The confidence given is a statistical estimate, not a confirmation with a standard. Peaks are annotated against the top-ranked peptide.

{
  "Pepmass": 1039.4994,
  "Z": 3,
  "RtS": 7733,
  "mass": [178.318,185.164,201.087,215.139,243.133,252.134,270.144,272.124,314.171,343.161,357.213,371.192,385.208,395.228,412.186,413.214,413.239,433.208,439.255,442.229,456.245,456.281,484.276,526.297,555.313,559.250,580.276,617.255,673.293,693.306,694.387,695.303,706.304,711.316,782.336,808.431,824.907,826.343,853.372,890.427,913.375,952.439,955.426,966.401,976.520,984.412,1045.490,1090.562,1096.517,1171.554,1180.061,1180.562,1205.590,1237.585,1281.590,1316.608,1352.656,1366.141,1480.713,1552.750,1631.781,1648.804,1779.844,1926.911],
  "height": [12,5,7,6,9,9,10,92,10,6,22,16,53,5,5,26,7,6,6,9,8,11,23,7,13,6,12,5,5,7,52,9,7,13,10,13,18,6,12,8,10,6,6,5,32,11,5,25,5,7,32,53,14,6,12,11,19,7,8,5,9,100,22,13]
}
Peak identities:
  413.214 y3
  526.297 y4
  694.387 y6
  808.431 y7
  976.520 y9
  1090.562 y10
  1205.590 y11
  1352.656 y12
  1480.713 y13
  1648.804 y15
  824.907 y15++
  1779.844 y16
  890.427 y16++
  1926.911 y17
  1045.490 y18++
  1180.061 y21++
  1237.585 y22++
  1316.608 y24++
  1366.141 y25++
  272.124 b3
  385.208 b4
  484.276 b5
  555.313 b6
  1631.781 y15-NH3
  1171.554 b12-H2O
  357.213 a4
  456.281 a5
  201.087 int AE
  215.139 int EI-CO
  243.133 int EI
  252.134 int PAT-H2O
  270.144 int PAT
  314.171 int AEI
  412.186 int TYF
  413.239 int AEIV
  433.208 int PATY
  559.250 int PAQFD
  580.276 int PATYF
  673.293 int PAQFDN
  711.316 int PATYFM
  1180.562 y21++ iso1
Proposed peptide: AAEIVASDPATYFMPAQFDNPANPAIHEK as its M+1 isotope
Est. probability: 90%
Formula: C140H207N35O44S
Explained intensity: 81%
Order not fixed by the main ion series: A1-E3, P9-T11, P15-A16, P21-A22, P24-A25, H27-K29

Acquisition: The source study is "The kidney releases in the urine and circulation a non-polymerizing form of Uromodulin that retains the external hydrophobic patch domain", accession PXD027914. The protease used was trypsin. Ions fragmented via HCD.